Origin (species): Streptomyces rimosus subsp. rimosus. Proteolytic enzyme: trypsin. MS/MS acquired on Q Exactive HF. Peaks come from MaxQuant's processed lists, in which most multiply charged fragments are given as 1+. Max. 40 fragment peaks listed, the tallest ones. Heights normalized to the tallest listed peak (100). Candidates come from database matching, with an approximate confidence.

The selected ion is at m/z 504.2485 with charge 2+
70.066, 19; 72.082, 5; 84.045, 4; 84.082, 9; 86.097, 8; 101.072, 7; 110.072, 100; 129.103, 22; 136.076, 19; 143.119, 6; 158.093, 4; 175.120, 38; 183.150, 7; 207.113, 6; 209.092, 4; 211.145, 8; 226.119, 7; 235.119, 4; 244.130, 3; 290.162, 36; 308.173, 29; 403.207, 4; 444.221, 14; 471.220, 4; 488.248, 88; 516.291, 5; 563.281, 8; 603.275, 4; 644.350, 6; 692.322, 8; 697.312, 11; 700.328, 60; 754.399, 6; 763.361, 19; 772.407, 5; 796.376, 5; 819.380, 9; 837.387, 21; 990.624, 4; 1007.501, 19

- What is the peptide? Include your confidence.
  1. GIHPDPTDR, 99%

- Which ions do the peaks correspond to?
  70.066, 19 [imm. P]; 72.082, 5 [unknown]; 84.045, 4 [unknown]; 84.082, 9 [unknown]; 86.097, 8 [imm. L/I]; 101.072, 7 [unknown]; 110.072, 100 [imm. H]; 129.103, 22 [unknown]; 136.076, 19 [unknown]; 143.119, 6 [a2]; 158.093, 4 [y1-NH3]; 175.120, 38 [y1]; 183.150, 7 [unknown]; 207.113, 6 [unknown]; 209.092, 4 [unknown]; 211.145, 8 [unknown]; 226.119, 7 [unknown]; 235.119, 4 [internal HP]; 244.130, 3 [unknown]; 290.162, 36 [b3-H2O]; 308.173, 29 [b3]; 403.207, 4 [unknown]; 444.221, 14 [unknown]; 471.220, 4 [y4-NH3]; 488.248, 88 [y4]; 516.291, 5 [unknown]; 563.281, 8 [unknown]; 603.275, 4 [y5]; 644.350, 6 [unknown]; 692.322, 8 [unknown]; 697.312, 11 [unknown]; 700.328, 60 [y6]; 754.399, 6 [unknown]; 763.361, 19 [unknown]; 772.407, 5 [unknown]; 796.376, 5 [unknown]; 819.380, 9 [y7-H2O]; 837.387, 21 [y7]; 990.624, 4 [unknown]; 1007.501, 19 [precursor]

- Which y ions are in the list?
  y1, y4, y5, y6 and y7.

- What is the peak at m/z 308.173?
  The peak at m/z 308.173 belongs to b3, i.e. the first 3 residues (GIH), charge 1+.

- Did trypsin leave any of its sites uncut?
  The peptide contains none.